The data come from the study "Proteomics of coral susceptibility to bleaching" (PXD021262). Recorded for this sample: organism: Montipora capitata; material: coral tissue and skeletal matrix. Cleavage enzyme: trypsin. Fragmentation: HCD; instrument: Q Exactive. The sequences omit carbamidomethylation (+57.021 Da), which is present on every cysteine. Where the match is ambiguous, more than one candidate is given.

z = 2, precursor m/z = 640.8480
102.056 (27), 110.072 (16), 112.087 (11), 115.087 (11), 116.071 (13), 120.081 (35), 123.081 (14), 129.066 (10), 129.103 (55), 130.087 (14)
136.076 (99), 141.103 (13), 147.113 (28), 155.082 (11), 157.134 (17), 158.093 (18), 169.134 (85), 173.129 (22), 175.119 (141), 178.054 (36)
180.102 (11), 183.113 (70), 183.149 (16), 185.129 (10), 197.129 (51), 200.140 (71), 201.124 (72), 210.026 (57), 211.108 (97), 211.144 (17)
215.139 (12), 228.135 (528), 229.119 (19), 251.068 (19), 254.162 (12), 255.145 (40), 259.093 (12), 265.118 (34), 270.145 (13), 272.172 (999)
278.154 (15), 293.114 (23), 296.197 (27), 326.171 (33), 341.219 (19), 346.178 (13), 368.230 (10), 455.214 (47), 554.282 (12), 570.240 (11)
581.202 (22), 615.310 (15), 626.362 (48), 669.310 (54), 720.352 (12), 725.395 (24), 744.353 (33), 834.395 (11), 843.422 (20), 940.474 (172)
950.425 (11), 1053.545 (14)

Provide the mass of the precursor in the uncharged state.
Result 1279.681 Da; calc: (m/z − 1.00728) × 2.

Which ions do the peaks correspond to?
175.12	y1
272.17	y2
615.31	y5
744.35	y6
843.42	y7
940.47	y8
228.14	b2
341.22	b3
158.09	y1-NH3
254.16	y2-H2O
255.15	y2-NH3
211.11	b2-NH3
200.14	a2
169.13	int PV-CO
183.15	int IP-CO
197.13	int PV
201.12	int VE-CO
211.14	int IP
229.12	int VE
259.09	int EE
326.17	int PVE
455.21	int PVEE
554.28	int PVEEV
669.31	int PVEEVD
102.06	imm E
112.09	imm R-NH3

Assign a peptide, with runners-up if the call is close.
LNIPVEEVDPR - confident, 99%